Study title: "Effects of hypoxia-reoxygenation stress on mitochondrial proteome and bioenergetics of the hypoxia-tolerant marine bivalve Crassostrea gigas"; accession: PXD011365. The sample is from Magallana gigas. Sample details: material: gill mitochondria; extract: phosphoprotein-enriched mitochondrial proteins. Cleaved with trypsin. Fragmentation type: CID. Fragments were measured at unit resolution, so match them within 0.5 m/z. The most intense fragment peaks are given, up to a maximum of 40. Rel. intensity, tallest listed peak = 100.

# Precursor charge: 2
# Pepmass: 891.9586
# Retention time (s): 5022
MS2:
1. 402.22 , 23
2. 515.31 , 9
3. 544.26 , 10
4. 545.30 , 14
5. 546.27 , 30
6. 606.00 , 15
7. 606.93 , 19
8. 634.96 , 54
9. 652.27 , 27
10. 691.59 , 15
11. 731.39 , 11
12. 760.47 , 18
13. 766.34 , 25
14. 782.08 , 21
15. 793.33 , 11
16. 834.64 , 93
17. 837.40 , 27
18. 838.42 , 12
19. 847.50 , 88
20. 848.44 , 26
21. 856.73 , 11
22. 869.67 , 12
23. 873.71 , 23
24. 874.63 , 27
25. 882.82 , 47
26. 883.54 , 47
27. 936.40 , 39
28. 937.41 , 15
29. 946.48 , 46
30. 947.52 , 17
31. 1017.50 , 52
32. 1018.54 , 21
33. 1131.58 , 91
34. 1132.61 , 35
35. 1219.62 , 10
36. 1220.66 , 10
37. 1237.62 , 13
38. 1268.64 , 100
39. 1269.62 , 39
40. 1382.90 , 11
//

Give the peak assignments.
y12 = 1268.64, y16^2 = 834.64, y11 = 1131.58, y8 = 847.50, y12^2 = 634.96, y10 = 1017.50, precursor-18^2 = 882.82, y9 = 946.48, y12+i = 1269.62, b9 = 936.40, y11+i = 1132.61, y5 = 546.27, b8 = 837.40, b6 = 652.27, y8+i = 848.44, b7 = 766.34, b4 = 402.22, y10+i = 1018.54, y15-18^2 = 782.08, y7 = 760.47, y9+i = 947.52, y13^2 = 691.59, b9+i = 937.41, b12 = 1237.62, b8+i = 838.42, b12-17 = 1220.66, b12-18 = 1219.62, b5 = 515.31

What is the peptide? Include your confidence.
DSQAIHNAVSTIAQTAR
Estimated probability: 99%

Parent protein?
NADH-ubiquinone oxidoreductase 75 kDa subunit, mitochondrial (A0A8W8M7J7), residues 491 to 507; number of other genes with the same peptide: 1.

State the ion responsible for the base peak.
m/z 1268.64, ion y12, the last 12 residues (HNAVSTIAQTAR), charge 1+.

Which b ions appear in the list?
b4, b5, b6, b7, b8, b9 and b12.